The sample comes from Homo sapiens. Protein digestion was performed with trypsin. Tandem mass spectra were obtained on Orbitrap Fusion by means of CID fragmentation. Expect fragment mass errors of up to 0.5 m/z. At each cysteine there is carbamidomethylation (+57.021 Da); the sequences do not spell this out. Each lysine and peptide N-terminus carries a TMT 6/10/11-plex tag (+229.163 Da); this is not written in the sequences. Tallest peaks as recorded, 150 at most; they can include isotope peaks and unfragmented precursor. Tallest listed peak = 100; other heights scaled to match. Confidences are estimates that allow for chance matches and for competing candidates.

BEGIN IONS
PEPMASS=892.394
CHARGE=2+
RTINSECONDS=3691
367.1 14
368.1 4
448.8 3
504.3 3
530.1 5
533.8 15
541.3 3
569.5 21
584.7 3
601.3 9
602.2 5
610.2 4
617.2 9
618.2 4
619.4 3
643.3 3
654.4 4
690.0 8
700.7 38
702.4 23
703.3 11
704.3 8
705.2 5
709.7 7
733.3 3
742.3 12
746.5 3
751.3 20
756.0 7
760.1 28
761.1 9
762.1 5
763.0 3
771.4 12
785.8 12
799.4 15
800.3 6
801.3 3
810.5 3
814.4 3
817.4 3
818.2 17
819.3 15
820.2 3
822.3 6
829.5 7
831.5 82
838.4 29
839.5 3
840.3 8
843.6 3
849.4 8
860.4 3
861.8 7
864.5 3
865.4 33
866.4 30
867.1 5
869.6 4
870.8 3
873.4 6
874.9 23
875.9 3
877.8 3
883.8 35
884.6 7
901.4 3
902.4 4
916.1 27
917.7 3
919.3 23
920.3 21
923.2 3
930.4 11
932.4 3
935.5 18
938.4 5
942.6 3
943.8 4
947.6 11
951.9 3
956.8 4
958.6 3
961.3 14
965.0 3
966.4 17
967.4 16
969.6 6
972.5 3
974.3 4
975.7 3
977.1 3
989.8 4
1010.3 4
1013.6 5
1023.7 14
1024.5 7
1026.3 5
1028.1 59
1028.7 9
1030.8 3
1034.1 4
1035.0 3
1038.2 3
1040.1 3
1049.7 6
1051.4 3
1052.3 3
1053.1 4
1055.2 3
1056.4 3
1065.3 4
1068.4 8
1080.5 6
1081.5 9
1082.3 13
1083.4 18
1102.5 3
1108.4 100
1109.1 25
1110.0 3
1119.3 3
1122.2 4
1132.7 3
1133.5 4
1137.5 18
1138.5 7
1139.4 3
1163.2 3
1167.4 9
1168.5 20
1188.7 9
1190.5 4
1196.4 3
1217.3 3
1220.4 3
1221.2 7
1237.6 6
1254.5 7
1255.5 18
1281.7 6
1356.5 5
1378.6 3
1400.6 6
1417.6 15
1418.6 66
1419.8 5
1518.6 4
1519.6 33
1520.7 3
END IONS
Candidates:
* AQCIYTGGSSYTCS (confidence 0.99)
Modified residues: only the fixed ones
Formula: C71[13C]4H115N18[15N]O27S2
Calculated monoisotopic mass: 1782.7756 Da
Matched intensity: 18%
Bond coverage: 8 of 13
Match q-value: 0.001
Organism: Homo sapiens
Measured neutral mass: 1782.773 Da
Termini: one end was not made by the enzyme
Order not fixed by the main ion series: A1-I4, C13-S14
Annotated peaks:
367.1,y(3)
368.1,y(3) 13C
530.1,y(4)
617.2,y(5)
618.2,y(5) 13C
702.4,b(4)
703.3,b(4) 13C
818.2,y(8)
865.4,b(5)
883.8,precursor-H2O^2
901.4,y(9)-H2O
919.3,y(9)
938.4,a(6)
966.4,b(6)
1080.5,b(8)
1082.3,y(10)
1167.4,b(9)
1237.6,b(10)-NH3
1254.5,b(10)
1400.6,b(11)-NH3
1417.6,b(11)
1518.6,b(12)